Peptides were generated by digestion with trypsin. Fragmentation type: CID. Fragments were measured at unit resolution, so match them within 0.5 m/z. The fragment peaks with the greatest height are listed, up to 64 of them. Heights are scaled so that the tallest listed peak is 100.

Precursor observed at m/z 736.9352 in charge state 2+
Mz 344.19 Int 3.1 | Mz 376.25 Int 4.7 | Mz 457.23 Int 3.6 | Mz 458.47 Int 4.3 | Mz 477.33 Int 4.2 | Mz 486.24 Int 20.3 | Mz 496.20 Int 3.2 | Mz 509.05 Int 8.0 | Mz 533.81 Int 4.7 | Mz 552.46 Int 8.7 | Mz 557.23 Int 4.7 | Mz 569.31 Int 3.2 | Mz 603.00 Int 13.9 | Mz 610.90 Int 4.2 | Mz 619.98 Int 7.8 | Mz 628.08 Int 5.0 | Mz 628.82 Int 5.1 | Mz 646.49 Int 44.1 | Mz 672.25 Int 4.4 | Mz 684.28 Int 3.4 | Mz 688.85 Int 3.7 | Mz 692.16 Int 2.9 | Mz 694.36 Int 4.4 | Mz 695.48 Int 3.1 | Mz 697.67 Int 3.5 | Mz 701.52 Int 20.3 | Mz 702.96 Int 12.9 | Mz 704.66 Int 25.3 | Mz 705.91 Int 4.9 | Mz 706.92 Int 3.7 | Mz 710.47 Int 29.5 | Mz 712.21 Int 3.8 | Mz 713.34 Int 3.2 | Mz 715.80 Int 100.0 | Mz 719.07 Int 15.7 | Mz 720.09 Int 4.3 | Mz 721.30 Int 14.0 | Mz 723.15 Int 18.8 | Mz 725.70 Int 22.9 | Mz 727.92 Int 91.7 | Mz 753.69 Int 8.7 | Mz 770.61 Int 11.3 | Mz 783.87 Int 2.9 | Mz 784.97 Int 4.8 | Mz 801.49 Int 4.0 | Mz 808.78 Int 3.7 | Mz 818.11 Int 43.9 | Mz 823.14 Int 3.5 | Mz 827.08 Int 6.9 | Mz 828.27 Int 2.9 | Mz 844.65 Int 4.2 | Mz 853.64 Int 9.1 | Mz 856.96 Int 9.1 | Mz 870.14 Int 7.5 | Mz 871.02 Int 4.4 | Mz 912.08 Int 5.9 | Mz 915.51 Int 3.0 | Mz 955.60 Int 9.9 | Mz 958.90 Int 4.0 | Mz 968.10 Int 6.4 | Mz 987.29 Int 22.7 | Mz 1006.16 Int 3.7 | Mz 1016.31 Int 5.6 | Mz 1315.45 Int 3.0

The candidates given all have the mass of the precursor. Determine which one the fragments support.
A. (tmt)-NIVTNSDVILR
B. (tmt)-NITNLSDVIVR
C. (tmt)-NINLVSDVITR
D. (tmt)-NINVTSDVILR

Option B.

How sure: 98%
Assignments: 344.19 [b1], 457.23 [b2], 486.24 [y4], 672.25 [b4], 727.92 [precursor-H2O(2+)], 801.49 [y7], 915.51 [y8], 987.29 [b7]